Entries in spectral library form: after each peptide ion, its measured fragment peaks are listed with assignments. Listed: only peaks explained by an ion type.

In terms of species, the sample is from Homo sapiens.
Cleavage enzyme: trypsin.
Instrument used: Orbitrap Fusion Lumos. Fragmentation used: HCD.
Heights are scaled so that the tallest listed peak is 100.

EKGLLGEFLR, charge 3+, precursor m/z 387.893
120.081	80	immonium F
143.118	8	int(GL-CO)
158.092	11	y1-NH3+
159.076	15	int(GE-CO)
171.112	6	int(GL)
175.119	85	y1+
187.071	18	int(GE)
218.139	7	y3++
240.134	28	b2-H2O+
258.145	18	b2+
271.177	16	y2-NH3+
288.203	44	y2+
297.156	19	b3-H2O+
315.166	12	b3+
334.139	6	int(GEF)
410.240	40	b4-H2O+
418.246	9	y3-NH3+
428.248	15	b4+
435.271	100	y3+
546.303	11	y4-H2O+
564.315	27	y4+
580.346	6	b6-H2O+
603.326	19	y5-H2O+
621.336	97	y5+
Conf.: very high